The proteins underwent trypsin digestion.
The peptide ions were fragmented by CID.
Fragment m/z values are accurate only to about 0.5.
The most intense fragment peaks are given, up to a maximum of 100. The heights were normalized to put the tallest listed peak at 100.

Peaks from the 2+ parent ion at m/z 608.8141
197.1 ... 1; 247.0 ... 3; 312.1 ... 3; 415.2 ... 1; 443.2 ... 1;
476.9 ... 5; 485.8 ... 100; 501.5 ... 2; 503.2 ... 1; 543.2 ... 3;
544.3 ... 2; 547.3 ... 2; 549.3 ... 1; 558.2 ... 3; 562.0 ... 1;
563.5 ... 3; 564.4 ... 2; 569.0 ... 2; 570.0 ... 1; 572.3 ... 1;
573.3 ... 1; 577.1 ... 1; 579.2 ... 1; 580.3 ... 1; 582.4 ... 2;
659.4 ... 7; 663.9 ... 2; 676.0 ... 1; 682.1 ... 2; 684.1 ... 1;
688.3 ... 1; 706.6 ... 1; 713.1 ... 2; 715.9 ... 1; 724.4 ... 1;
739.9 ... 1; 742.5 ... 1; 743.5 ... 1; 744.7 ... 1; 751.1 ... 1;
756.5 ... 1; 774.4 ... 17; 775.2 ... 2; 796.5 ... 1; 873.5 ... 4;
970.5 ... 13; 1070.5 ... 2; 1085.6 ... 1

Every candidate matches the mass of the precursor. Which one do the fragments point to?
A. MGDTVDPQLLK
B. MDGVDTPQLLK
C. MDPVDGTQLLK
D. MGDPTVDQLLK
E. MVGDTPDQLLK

Best fit: C

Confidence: firm, 99%
Peak annotations: y9 2+ (485.8) | y7 (774.4) | y9 (970.5) | y6 (659.4) | y9-H2O 2+ (476.9) | y8 (873.5) | y10 2+ (543.2) | b2 (247.0) | b5 (558.2) | b10 (1070.5)